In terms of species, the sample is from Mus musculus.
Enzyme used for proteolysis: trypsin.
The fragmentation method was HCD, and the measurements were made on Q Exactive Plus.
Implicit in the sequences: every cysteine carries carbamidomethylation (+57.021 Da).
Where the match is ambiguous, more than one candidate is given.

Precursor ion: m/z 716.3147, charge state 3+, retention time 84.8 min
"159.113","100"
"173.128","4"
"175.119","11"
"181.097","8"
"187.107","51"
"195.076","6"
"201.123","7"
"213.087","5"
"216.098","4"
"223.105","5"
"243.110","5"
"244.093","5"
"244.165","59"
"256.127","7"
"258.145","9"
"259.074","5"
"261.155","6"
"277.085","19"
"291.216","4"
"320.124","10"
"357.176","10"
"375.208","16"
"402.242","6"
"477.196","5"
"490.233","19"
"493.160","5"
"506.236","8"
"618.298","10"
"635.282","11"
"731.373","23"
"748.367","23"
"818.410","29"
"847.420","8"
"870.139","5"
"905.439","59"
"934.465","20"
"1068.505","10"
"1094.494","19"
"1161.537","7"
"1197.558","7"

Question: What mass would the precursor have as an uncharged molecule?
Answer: 2145.922 Da, obtained as 3 × (m/z − 1.00728).

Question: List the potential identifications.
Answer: SVASNQSEM[Oxidation]EYSSLQDMPK
Conf.: 99%

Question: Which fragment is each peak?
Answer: y2 244.165; y3 375.208; y4 490.233; y5 618.298; y6 731.373; y7 818.410; y8 905.439; y9 1068.505; y10 1197.558; b2 187.107; b3 258.145; a2 159.113; internal SL-28 173.128; internal SL 201.123; internal QS 216.098; internal NQ 243.110; internal QD 244.093; internal EM[Oxidation]-18 259.074; internal EM[Oxidation] 277.085; internal LQD 357.176; internal SEM[Oxidation]E 493.160

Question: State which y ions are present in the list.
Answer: y2, y3, y4, y5, y6, y7, y8, y9 and y10.

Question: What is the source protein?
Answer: Cell cycle and apoptosis regulator protein 2 (Ccar2, Q8VDP4), residues 674 to 692.

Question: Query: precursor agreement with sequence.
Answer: The error is +1.3 ppm relative to the theoretical m/z of 716.3138.

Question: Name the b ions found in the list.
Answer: b2 and b3.